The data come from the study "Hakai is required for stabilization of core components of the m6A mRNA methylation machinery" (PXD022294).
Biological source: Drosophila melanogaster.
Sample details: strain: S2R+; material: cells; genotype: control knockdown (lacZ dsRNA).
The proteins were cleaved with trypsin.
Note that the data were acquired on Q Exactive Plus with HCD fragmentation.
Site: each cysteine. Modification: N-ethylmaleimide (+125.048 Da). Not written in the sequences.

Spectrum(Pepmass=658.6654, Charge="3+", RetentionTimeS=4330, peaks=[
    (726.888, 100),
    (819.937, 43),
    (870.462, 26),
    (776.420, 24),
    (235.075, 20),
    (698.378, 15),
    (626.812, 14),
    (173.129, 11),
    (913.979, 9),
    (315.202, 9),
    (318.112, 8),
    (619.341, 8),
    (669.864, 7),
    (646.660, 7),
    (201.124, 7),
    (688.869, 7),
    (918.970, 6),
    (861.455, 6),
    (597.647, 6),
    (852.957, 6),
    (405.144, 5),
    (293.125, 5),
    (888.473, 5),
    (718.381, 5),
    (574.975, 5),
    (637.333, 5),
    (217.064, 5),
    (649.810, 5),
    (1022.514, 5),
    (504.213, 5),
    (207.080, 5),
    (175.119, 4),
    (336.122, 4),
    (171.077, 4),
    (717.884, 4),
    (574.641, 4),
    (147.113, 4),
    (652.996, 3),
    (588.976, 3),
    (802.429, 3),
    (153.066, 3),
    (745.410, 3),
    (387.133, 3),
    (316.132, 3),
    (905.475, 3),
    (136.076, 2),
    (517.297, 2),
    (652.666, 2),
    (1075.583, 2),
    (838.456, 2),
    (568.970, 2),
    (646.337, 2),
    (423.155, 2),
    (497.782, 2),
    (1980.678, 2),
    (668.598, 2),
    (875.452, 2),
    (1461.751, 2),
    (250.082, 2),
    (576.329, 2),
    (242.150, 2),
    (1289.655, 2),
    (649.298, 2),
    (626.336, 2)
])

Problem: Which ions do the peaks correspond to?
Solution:
y1 +R: 175.12
y8: 838.46
y9^2 +R: 497.78
y12^2 +SGV: 619.34
y13^2 +T: 669.86
y14^2 +G: 698.38
y15^2 +G: 726.89
y16^2 +V: 776.42
y17^2 +S: 819.94
y18^2 +T: 870.46
y19^2 +S: 913.98
b2 +M(ox)S: 235.08
b3 +T: 336.12
b4 +S: 423.16
y15-18^2: 717.88
y15-17^2: 718.38
y18-18^2: 861.46
b2-64: 171.08
b2-18: 217.06
b3-18: 318.11
b4-18: 405.14
b5-18: 504.21
a2: 207.08
p-64^3: 637.33
p-18^3: 652.67
p-17^3: 653.00
int IAG: 242.15

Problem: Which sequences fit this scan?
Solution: M(ox)STSVGGTSGVRPNIAGNPR - high

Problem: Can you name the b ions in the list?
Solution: b2, b3 and b4.

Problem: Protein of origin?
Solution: FI02066p (Pk92B-RC, B9EQQ2), residues 1211 to 1230 (not unique: other genes encoding it, 2).